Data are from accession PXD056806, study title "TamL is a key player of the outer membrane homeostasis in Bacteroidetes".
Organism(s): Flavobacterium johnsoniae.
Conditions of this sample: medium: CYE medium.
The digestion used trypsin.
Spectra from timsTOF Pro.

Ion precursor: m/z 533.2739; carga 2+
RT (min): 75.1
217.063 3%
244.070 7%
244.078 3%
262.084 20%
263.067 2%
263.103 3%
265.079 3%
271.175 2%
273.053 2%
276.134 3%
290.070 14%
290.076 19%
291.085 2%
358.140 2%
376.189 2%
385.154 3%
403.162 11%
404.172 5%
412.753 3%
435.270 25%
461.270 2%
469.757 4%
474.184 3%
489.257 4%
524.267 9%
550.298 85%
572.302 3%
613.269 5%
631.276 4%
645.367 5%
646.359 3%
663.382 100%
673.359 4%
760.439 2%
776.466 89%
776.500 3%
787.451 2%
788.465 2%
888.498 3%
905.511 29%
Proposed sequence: C(+57.02)ELIDFLR
Probability: 0.99
Mods: carbamidomethylation on C1
Theoretical neutral mass: 1064.5325 Da
Share of listed intensity explained: 83%
Backbone bonds with an ion: 5 of 7
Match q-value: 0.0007
Termini: one end was not made by the enzyme
Residues whose order the peaks leave open: F6-R8
Peak assignments:
ion	m/z
a2	262.084
int DF	263.103
y2-NH3	271.175
b2	290.076
int IDF	376.189
b3-H2O	385.154
b3	403.162
y3	435.270
p-H2O++	524.267
y4	550.298
b5-H2O	613.269
b5	631.276
y5-H2O	645.367
y5-NH3	646.359
y5	663.382
y6	776.466
y7	905.511